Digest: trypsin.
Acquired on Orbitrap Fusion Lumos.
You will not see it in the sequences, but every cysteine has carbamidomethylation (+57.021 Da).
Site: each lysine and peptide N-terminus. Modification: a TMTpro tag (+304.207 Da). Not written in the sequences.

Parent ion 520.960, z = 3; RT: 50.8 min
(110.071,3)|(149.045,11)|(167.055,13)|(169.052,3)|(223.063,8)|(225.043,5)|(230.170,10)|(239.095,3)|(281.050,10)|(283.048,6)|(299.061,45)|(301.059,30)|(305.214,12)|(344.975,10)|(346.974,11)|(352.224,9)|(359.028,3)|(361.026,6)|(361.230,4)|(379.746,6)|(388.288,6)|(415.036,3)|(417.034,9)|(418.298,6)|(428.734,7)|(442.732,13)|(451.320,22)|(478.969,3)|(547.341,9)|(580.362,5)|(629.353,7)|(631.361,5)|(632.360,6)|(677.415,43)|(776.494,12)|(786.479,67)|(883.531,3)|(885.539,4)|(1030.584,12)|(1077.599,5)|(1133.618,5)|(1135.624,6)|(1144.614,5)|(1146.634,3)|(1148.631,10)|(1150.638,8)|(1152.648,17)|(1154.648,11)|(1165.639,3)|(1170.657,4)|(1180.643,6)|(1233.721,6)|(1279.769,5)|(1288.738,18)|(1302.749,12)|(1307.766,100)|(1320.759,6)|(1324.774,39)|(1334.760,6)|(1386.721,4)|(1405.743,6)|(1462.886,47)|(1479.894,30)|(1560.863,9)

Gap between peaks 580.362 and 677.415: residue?
gap=97.053; residue=proline (P); residue mass=97.053

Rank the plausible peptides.
LERT(ph)PEK (confidence 0.99)

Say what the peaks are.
[(786.479, "b4-H3PO4"), (677.415, "y3"), (451.320, "y1"), (442.732, "b4++"), (305.214, "intact tag"), (1560.863, "p"), (547.341, "b2"), (352.224, "b3++"), (418.298, "b1"), (580.362, "y2"), (883.531, "b5-H3PO4")]

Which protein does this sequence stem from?
E3 ubiquitin-protein ligase RBBP6 (Rbbp6, P97868), residues 1191 to 1197.

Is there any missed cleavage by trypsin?
Yes, 1; the enzyme did not cut after R3.

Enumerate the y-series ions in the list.
y1, y2 and y3.

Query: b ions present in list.
b1, b2, b3 and b4.